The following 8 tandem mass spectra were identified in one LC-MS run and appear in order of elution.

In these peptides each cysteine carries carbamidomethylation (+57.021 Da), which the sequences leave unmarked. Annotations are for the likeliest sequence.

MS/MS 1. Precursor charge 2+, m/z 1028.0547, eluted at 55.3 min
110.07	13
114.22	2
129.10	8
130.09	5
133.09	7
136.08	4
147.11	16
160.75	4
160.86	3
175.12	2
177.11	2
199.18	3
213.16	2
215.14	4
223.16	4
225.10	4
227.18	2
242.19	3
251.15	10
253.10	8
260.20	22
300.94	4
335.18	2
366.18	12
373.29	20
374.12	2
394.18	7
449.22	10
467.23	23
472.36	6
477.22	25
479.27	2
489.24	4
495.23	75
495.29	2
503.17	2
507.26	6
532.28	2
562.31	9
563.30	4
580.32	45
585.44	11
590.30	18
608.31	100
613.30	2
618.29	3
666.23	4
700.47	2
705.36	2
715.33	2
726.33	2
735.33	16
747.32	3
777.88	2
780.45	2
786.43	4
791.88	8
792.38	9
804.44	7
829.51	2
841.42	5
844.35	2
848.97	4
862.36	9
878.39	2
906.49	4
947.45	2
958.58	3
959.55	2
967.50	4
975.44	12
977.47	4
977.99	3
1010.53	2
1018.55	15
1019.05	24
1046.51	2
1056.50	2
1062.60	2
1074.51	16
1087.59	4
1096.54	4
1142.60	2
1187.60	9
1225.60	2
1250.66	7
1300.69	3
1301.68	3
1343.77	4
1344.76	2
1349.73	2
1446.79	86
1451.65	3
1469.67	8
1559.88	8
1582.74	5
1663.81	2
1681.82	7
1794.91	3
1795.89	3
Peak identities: 147.11 (y1+), 260.20 (y2+), 373.29 (y3+), 472.36 (y4+), 585.44 (y5+), 700.47 (y6+), 829.51 (y7+), 1087.59 (y9+), 1250.66 (y10+), 1349.73 (y11+), 1446.79 (y12+), 1559.88 (y13+), 780.45 (y13++), 848.97 (y14++), 906.49 (y15++), 495.23 (b4+), 608.31 (b5+), 705.36 (b6+), 804.44 (b7+), 967.50 (b8+), 1096.54 (b9+), 1225.60 (b10+), 613.30 (b10++), 1469.67 (b12+), 735.33 (b12++), 1582.74 (b13+), 791.88 (b13++), 1681.82 (b14+), 841.42 (b14++), 1794.91 (b15+), 129.10 (y1-H2O+), 130.09 (y1-NH3+), 242.19 (y2-H2O+), 477.22 (b4-H2O+), 590.30 (b5-H2O+), 786.43 (b7-H2O+), 1451.65 (b12-H2O+), 726.33 (b12-H2O++), 1663.81 (b14-H2O+), 215.14 (a2+), 467.23 (a4+), 580.32 (a5+), 1018.55 (precursor-H2O++), 1019.05 (precursor-NH3++), 199.18 (int II-CO), 213.16 (int LV), 223.16 (int HL-CO), 225.10 (int DH-CO), 227.18 (int II), 251.15 (int HL), 253.10 (int DH), 366.18 (int IDH), 374.12 (int EED), 479.27 (int IDHL), 489.24 (int PVYE), 503.17 (int EEED), 618.29 (int PVYEE), 110.07 (H immonium), 136.08 (Y immonium), 792.38 (b13++ M+1)
Peptide: EIDHLPVYEEEDLVIIK via the M+1 peak, probability 99%
Explained intensity: 81%
Bond coverage: 15 of 16
Order taken from the database: E1-I2

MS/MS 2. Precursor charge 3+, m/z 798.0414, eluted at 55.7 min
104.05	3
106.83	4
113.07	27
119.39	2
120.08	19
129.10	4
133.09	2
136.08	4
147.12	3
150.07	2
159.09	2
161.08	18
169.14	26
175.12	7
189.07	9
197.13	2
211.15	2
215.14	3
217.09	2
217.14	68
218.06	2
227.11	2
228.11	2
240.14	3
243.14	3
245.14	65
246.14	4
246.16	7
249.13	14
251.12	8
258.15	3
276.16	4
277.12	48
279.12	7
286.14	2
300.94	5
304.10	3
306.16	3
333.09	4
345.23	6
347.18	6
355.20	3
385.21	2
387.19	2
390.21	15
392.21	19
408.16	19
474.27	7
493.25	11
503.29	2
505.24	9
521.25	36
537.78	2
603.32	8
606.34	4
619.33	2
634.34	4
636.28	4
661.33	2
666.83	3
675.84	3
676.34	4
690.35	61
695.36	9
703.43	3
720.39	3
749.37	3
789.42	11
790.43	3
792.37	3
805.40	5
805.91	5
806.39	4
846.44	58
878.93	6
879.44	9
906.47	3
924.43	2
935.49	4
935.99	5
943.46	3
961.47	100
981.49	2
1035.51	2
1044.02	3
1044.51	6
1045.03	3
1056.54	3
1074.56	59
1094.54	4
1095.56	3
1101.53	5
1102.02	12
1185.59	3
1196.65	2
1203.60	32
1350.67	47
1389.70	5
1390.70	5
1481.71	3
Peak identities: 147.12 (y1+), 276.16 (y2+), 619.33 (y5+), 720.39 (y6+), 906.47 (y7+), 1035.51 (y8+), 1389.70 (y11+), 695.36 (y11++), 805.40 (y13++), 878.93 (y14++), 935.49 (y15++), 1044.02 (y17++), 189.07 (b2+), 304.10 (b3+), 129.10 (y1-H2O+), 258.15 (y2-H2O+), 387.19 (y3-H2O+), 161.08 (a2+), 104.05 (M immonium), 120.08 (F immonium), 136.08 (Y immonium), 159.09 (W immonium), 805.91 (y13++ M+1), 879.44 (y14++ M+1), 935.99 (y15++ M+1), 1390.70 (y11+ M+1)
Peptide: GMDGCLFGYPEKEWTTLEEK via the M+2 peak, probability 90%
Explained intensity: 13%
Bond coverage: 12 of 19
Order taken from the database: G1-M2, G4-C5, G8-Y9, P10-K12, T16-E18

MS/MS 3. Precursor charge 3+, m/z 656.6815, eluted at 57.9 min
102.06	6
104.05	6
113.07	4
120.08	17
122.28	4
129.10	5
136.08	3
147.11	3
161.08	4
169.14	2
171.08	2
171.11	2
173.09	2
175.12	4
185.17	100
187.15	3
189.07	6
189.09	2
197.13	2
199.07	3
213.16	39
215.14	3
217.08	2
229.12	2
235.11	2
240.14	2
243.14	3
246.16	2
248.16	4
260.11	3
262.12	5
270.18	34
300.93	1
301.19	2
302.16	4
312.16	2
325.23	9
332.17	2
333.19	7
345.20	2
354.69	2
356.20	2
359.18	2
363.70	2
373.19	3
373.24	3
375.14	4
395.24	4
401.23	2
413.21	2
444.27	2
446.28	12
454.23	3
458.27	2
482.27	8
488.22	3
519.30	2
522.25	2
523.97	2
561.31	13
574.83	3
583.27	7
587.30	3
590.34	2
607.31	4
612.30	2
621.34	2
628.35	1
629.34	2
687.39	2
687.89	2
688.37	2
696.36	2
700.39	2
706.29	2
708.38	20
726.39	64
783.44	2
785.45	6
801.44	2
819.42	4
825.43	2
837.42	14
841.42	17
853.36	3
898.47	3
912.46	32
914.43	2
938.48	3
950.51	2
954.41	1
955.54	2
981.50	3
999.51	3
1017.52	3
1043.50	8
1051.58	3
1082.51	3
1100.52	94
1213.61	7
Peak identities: 175.12 (y1+), 246.16 (y2+), 333.19 (y3+), 446.28 (y4+), 561.31 (y5+), 708.38 (y6+), 354.69 (y6++), 837.42 (y7+), 950.51 (y8+), 217.08 (b2+), 801.44 (b7+), 401.23 (b7++), 1017.52 (b9+), 199.07 (b2-H2O+), 312.16 (b3-H2O+), 413.21 (b4-H2O+), 783.44 (b7-H2O+), 898.47 (b8-H2O+), 999.51 (b9-H2O+), 102.06 (a1+), 189.09 (a2+), 120.08 (F immonium)
Peptide: ESLTEKLDTLEFDLSAR via the M+1 peak, probability 99%
Explained intensity: 17%
Bond coverage: 10 of 16
Order taken from the database: E1-S2, L3-L7, D8-T9

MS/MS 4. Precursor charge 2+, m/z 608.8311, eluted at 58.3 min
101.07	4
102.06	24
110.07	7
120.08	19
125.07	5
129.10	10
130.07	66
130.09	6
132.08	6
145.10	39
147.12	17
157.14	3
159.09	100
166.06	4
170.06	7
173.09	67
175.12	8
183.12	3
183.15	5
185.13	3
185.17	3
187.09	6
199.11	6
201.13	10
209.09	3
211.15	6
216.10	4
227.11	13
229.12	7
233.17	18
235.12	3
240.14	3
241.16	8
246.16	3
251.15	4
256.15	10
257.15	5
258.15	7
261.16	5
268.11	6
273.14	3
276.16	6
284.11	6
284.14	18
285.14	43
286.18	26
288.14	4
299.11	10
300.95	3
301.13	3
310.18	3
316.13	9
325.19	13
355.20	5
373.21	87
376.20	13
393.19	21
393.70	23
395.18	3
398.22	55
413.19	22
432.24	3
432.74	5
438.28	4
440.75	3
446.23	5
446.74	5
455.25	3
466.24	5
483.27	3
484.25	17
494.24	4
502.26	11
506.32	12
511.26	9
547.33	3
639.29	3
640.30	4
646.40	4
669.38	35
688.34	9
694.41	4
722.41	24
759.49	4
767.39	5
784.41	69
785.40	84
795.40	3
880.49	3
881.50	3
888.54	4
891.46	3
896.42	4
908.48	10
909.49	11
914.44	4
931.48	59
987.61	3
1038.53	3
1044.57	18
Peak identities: 175.12 (y1+), 246.16 (y2+), 506.32 (y4+), 669.38 (y5+), 784.41 (y6+), 931.48 (y7+), 466.24 (y7++), 1044.57 (y8+), 173.09 (b2+), 286.18 (b3+), 376.20 (y3-NH3+), 767.39 (y6-NH3+), 145.10 (a2+), 120.08 (F immonium)
Peptide: TALFN[Deamidated]YLFAR, probability 99%
Precursor mass error: +15.5 ppm
Explained intensity: 28%
Bond coverage: 7 of 9
Order taken from the database: T1-A2, L7-F8

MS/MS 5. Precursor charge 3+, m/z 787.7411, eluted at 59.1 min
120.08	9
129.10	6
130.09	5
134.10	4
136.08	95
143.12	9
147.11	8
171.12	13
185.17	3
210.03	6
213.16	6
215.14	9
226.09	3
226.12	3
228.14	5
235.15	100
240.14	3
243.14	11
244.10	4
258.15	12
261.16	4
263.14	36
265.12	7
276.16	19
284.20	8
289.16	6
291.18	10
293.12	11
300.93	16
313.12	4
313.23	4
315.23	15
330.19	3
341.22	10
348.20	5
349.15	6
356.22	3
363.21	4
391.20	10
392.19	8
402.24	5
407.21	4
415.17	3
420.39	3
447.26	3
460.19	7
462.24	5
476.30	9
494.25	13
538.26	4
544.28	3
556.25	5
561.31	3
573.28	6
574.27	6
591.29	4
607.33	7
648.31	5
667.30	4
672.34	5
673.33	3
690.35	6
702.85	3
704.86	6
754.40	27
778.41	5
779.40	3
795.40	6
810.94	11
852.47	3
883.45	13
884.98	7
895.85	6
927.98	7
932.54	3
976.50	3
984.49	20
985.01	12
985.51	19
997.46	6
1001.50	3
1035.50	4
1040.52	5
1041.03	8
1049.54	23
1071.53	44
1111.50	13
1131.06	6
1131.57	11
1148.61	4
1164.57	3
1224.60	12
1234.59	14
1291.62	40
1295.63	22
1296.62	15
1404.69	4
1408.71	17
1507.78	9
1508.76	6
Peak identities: 147.11 (y1+), 276.16 (y2+), 538.26 (y4+), 667.30 (y5+), 795.40 (y6+), 997.46 (y8+), 1111.50 (y9+), 556.25 (y9++), 1224.60 (y10+), 1295.63 (y11+), 648.31 (y11++), 1408.71 (y12+), 704.86 (y12++), 1507.78 (y13+), 754.40 (y13++), 810.94 (y14++), 927.98 (y16++), 985.01 (y17++), 1049.54 (y18++), 1131.06 (y19++), 263.14 (b2+), 392.19 (b3+), 985.51 (b17++), 129.10 (y1-H2O+), 130.09 (y1-NH3+), 258.15 (y2-H2O+), 1040.52 (y18-H2O++), 1041.03 (y18-NH3++), 976.50 (b17-H2O++), 235.15 (a2+), 185.17 (int LV-CO), 213.16 (int LV), 226.09 (int EN-H2O), 228.14 (int LN), 244.10 (int EN), 261.16 (int FL), 265.12 (int YE-CO), 284.20 (int VIA), 293.12 (int YE), 330.19 (int SFL-H2O), 348.20 (int SFL), 349.15 (int NSF), 447.26 (int SFLV), 462.24 (int NSFL), 120.08 (F immonium), 136.08 (Y immonium)
Peptide: VYENSFLVIALNSDKEFDEK via the M+1 peak, probability 99%
Explained intensity: 58%
Bond coverage: 17 of 19
Order taken from the database: S5-F6, S13-D14

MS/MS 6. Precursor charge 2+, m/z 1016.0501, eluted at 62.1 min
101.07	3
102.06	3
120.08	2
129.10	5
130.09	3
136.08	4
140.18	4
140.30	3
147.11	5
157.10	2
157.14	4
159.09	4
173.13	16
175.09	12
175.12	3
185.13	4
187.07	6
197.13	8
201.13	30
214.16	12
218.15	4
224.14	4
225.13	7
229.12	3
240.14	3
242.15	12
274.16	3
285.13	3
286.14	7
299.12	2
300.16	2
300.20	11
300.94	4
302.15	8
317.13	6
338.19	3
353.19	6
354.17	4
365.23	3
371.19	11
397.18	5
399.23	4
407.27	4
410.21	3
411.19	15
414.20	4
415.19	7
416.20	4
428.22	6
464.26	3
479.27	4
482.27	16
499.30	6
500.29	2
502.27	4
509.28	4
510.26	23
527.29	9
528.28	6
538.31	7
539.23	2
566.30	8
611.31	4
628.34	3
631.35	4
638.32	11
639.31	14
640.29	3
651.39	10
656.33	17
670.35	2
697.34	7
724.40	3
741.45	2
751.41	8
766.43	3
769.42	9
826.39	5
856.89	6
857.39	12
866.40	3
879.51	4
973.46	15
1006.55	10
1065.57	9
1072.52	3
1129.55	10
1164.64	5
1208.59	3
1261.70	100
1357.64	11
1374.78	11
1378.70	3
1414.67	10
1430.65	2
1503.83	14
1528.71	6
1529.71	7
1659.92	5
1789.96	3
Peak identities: 175.12 (y1+), 338.19 (y2+), 538.31 (y4+), 651.39 (y5+), 766.43 (y6+), 879.51 (y7+), 1065.57 (y9+), 1164.64 (y10+), 1261.70 (y11+), 631.35 (y11++), 1374.78 (y12+), 1503.83 (y13+), 1659.92 (y15+), 242.15 (b2+), 371.19 (b3+), 428.22 (b4+), 527.29 (b5+), 656.33 (b6+), 769.42 (b7+), 224.14 (b2-H2O+), 225.13 (b2-NH3+), 353.19 (b3-H2O+), 354.17 (b3-NH3+), 410.21 (b4-H2O+), 411.19 (b4-NH3+), 509.28 (b5-H2O+), 510.26 (b5-NH3+), 638.32 (b6-H2O+), 639.31 (b6-NH3+), 751.41 (b7-H2O+), 101.07 (a1+), 214.16 (a2+), 499.30 (a5+), 628.34 (a6+), 1006.55 (precursor-H2O++), 129.10 (int GV-CO), 157.10 (int GV), 173.13 (int IS-CO), 187.07 (int EG), 197.13 (int PV), 201.13 (int IS), 229.12 (int VE), 286.14 (int EGV), 300.16 (int LEG), 399.23 (int LEGV), 415.19 (int EGVE), 611.31 (int PVGELD), 102.06 (E immonium), 136.08 (Y immonium)
Peptide: QLEGVEIPVGELDISLYR via the M+1 peak, probability 90%
Explained intensity: 64%
Bond coverage: 14 of 17
Order taken from the database: Q1-L2, G10-E11, S15-L16

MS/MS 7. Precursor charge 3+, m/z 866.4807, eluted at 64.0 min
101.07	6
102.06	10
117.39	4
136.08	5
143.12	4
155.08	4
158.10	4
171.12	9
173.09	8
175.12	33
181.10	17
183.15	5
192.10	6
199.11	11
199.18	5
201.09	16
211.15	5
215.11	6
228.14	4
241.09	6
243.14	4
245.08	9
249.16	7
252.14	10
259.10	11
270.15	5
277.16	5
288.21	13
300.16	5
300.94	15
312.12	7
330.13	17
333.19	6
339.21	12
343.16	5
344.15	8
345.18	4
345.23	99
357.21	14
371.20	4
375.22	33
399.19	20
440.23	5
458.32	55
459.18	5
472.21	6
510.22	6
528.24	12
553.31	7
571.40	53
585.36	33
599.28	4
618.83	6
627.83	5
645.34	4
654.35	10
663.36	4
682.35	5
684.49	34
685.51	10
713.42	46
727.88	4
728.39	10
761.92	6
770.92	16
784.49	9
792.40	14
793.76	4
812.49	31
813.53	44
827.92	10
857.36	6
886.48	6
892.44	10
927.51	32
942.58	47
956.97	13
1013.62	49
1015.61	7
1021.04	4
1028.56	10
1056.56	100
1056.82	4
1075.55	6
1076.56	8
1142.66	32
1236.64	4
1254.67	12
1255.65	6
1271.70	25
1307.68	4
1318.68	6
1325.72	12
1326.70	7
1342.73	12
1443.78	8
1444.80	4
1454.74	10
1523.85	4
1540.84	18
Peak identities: 175.12 (y1+), 288.21 (y2+), 345.23 (y3+), 458.32 (y4+), 571.40 (y5+), 684.49 (y6+), 813.53 (y7+), 942.58 (y8+), 1013.62 (y9+), 1142.66 (y10+), 1271.70 (y11+), 1342.73 (y12+), 1443.78 (y13+), 1540.84 (y14+), 770.92 (y14++), 375.22 (b3+), 585.36 (b5+), 713.42 (b6+), 357.21 (b6++), 812.49 (b7+), 927.51 (b8+), 1056.56 (b9+), 1254.67 (b11+), 627.83 (b11++), 663.36 (b12++), 1454.74 (b13+), 727.88 (b13++), 792.40 (b14++), 827.92 (b15++), 892.44 (b16++), 956.97 (b17++), 158.10 (y1-NH3+), 1325.72 (y12-NH3+), 761.92 (y14-H2O++), 1236.64 (b11-H2O+), 618.83 (b11-H2O++), 1307.68 (b12-H2O+), 654.35 (b12-H2O++), 784.49 (a7+), 143.12 (int LG-CO), 155.08 (int TA-H2O), 171.12 (int LG), 173.09 (int TA), 181.10 (int PT-H2O), 183.15 (int PI-CO), 199.11 (int PT), 201.09 (int AE), 211.15 (int PI), 215.11 (int VD), 228.14 (int QV), 241.09 (int EE-H2O), 243.14 (int EI), 245.08 (int DE), 252.14 (int PTA-H2O), 259.10 (int EE), 270.15 (int PTA), 312.12 (int AEE-H2O), 330.13 (int AEE), 339.21 (int PIQ), 343.16 (int QVD), 344.15 (int VDE), 399.19 (int EPTA), 459.18 (int EEAE), 472.21 (int QVDE), 528.24 (int PTAEE), 553.31 (int PIQVD), 599.28 (int PTAEEA), 682.35 (int PIQVDE), 101.07 (Q immonium), 102.06 (E immonium)
Peptide: RFAPIQVDEPTAEEAEEILLGLR via the M+1 peak, probability 90%
Explained intensity: 87%
Bond coverage: 19 of 22
Order taken from the database: R1-A3, P4-I5

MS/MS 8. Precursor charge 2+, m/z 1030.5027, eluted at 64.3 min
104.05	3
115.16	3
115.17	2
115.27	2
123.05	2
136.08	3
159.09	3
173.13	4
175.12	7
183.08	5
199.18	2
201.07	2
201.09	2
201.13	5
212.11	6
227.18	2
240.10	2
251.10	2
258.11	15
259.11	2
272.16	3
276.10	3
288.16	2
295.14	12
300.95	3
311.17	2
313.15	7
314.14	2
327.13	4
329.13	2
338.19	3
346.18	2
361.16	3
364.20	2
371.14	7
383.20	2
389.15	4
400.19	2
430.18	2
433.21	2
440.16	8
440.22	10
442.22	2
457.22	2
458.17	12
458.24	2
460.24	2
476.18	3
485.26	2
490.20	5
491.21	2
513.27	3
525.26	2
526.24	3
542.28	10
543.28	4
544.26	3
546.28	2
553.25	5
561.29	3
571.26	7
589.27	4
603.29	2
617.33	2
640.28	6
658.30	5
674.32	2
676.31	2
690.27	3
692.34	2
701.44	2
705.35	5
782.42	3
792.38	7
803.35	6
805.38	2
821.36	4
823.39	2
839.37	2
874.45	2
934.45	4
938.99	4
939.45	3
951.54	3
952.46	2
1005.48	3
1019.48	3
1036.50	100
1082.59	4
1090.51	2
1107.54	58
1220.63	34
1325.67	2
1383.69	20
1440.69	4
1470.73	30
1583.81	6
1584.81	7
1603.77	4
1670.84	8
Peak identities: 175.12 (y1+), 338.19 (y2+), 485.26 (y3+), 542.28 (y4+), 705.35 (y5+), 792.38 (y6+), 939.45 (y7+), 1036.50 (y8+), 1107.54 (y9+), 1220.63 (y10+), 1383.69 (y11+), 1470.73 (y12+), 1583.81 (y13+), 1670.84 (y14+), 201.09 (b2+), 258.11 (b3+), 389.15 (b4+), 476.18 (b5+), 589.27 (b6+), 676.31 (b7+), 839.37 (b8+), 952.46 (b9+), 525.26 (y4-NH3+), 1019.48 (y8-NH3+), 1090.51 (y9-NH3+), 183.08 (b2-H2O+), 240.10 (b3-H2O+), 371.14 (b4-H2O+), 458.17 (b5-H2O+), 571.26 (b6-H2O+), 658.30 (b7-H2O+), 821.36 (b8-H2O+), 934.45 (b9-H2O+), 1005.48 (b10-H2O+), 173.13 (int SL-CO), 201.13 (int SL), 251.10 (int SY), 276.10 (int GMS), 288.16 (int SLS), 104.05 (M immonium), 136.08 (Y immonium), 1584.81 (y13+ M+1)
Peptide: EAGMSLSYLAPFSYGFYR via the M+1 peak, probability 99%
Explained intensity: 69%
Bond coverage: 16 of 17
Order taken from the database: E1-A2

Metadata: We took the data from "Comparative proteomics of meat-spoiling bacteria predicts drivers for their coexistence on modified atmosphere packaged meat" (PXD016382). Digestion: trypsin. Fragmentation: HCD; instrument: Q Exactive HF-X.